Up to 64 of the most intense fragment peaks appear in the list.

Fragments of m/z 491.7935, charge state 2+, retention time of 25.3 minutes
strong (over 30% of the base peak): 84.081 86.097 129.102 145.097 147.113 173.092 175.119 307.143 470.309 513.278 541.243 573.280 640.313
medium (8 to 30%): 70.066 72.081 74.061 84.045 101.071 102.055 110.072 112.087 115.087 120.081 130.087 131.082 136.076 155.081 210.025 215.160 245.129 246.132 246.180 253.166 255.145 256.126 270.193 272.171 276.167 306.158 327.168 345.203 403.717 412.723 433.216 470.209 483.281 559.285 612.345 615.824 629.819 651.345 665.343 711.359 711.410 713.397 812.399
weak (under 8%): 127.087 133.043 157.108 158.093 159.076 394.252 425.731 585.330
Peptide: LRQDVVPR
Probability correct: 0.99
Molecular formula: C42H75N15O12
Calculated mass: 981.5720 Da
Explained intensity: 27%
Cleavages seen: 6 of 7
Source protein: Peptidyl-prolyl cis-trans isomerase (Esi_0014_0052, D8LET8)
Protein positions: 24-31
Species: Ectocarpus siliculosus
Measured neutral mass: 981.572 Da
Residues the ladder does not order: L1-R2
Ions assigned: y1 = 175.119, y2 = 272.171, y4 = 470.309, y5 = 585.330, y6 = 713.397, b2 = 270.193, b4 = 513.278, b5 = 612.345, b6 = 711.410, y1-H2O = 157.108, y1-NH3 = 158.093, y2-NH3 = 255.145, b2-NH3 = 253.166, parent-NH3^2+ = 483.281, P immonium = 70.066, V immonium = 72.081, Q-NH3 immonium = 84.045, L/I immonium = 86.097, Q immonium = 101.071, R-NH3 immonium = 112.087

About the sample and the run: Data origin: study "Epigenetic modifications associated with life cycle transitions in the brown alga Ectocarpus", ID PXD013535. Sample origin: Ectocarpus siliculosus. Conditions of this sample: strain: Ec32; material: histones from isolated nuclei; extract: acid-extracted histones, SDS-PAGE gel band, protease digest. Protease: trypsin. Acquired on Q Exactive HF-X with HCD.